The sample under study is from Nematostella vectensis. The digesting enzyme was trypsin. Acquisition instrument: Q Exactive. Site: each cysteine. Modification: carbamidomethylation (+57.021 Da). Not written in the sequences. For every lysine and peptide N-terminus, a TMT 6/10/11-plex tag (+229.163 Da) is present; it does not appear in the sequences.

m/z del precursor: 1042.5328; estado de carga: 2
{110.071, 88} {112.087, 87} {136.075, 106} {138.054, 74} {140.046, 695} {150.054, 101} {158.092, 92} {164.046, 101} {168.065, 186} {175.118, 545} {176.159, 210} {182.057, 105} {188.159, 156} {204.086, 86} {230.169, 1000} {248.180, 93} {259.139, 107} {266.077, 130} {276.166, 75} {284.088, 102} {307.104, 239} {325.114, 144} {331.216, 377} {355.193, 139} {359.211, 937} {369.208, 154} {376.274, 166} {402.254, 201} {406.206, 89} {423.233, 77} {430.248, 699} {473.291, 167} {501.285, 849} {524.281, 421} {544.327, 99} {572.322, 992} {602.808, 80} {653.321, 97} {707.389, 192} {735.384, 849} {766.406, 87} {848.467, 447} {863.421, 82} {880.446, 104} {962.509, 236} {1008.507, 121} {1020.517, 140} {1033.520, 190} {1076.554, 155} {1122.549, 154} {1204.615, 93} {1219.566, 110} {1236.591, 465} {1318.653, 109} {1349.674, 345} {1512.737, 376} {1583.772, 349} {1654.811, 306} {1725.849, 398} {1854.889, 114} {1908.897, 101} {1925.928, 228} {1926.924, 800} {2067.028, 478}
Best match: EAAAYINNQNLETFTR (confidence 99%)
PTMs: only the fixed ones
Chemical formula: C88[13C]4H143N24[15N]O30
Precursor mass error: -1.3 ppm
Intensity explained: 71%
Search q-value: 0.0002
From protein: Uncharacterized protein (NEMVEDRAFT_v1g197358, A7RHW7)
Position in protein: 219-234
Measured neutral mass: 2083.051 Da
Ions assigned: cleaved tag = 230.169, b4 = 572.322, b1 = 359.211, b3 = 501.285, b5 = 735.384, b2 = 430.248, y1 = 175.118, y10 = 1236.591, b6 = 848.467, y4 = 524.281, y15 = 1725.849, a1 = 331.216, y12 = 1512.737, y13 = 1583.772, y11 = 1349.674, y14 = 1654.811, b7 = 962.509, a2 = 402.254, a5 = 707.389, prec-18(2+) = 1033.520, a3 = 473.291, b8 = 1076.554, y9 = 1122.549, y8 = 1008.507, y10-17 = 1219.566, b10 = 1318.653, y2-17 = 259.139, imm Y = 136.075, y7 = 880.446, a4 = 544.327, y5 = 653.321, b9 = 1204.615, y1-17 = 158.092, y3-17 = 406.206, imm R-17 = 112.087, y6 = 766.406, y15(2+) = 863.421, y3 = 423.233, y2 = 276.166